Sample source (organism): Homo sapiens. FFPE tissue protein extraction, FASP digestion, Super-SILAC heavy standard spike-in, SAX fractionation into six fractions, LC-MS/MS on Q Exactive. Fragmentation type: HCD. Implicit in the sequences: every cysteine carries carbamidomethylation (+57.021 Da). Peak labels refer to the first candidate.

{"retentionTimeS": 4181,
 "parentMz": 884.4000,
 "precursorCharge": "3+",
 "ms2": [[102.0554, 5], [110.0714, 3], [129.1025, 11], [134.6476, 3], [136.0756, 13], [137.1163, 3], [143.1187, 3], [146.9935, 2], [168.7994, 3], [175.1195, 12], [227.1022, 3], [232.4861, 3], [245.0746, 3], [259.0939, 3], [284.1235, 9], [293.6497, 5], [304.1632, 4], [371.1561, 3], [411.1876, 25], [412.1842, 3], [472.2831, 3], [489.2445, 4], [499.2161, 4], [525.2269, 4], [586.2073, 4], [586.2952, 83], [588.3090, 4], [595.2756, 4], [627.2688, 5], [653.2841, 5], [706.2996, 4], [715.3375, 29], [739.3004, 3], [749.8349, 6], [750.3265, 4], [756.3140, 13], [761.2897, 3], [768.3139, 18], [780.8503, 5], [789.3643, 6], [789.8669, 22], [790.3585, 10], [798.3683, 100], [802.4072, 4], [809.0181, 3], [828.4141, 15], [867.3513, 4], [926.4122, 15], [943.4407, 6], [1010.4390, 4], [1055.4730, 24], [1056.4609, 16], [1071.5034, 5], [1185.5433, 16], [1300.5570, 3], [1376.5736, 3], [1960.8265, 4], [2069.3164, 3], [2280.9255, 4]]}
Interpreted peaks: 175.1195 y1 +R; 304.1632 y2 +E; 489.2445 y4 +GQ; 586.2952 y5 +P; 293.6497 y5++; 715.3375 y6 +E; 828.4141 y7 +I; 943.4407 y8 +D; 1071.5034 y9 +Q; 1185.5433 y10 +N; 1300.5570 y11 +D; 749.8349 y13++ +PT; 798.3683 y14++ +P; 926.4122 b9; 1055.4730 b10 +E; 789.3643 y14-H2O++; 789.8669 y14-NH3++; 143.1187 a2; 227.1022 internal EP; 259.0939 internal EE; 284.1235 internal PGE; 371.1561 internal PGES; 411.1876 internal PPTD; 412.1842 internal EPGQ; 499.2161 internal PGESQ; 525.2269 internal PPTDN; 627.2688 internal PGESQQ; 653.2841 internal PPTDNQ; 102.0554 imm E
Interpretation: VAPGESQQEEPPTDNQDIEPGQER as its M+1 isotope
Chance of being right: 90%
Bond coverage: 13 of 23
Source protein: P antigen family member 4 (PAGE4, O60829)
Precursor neutral mass: 2650.178 Da (M+1 peak)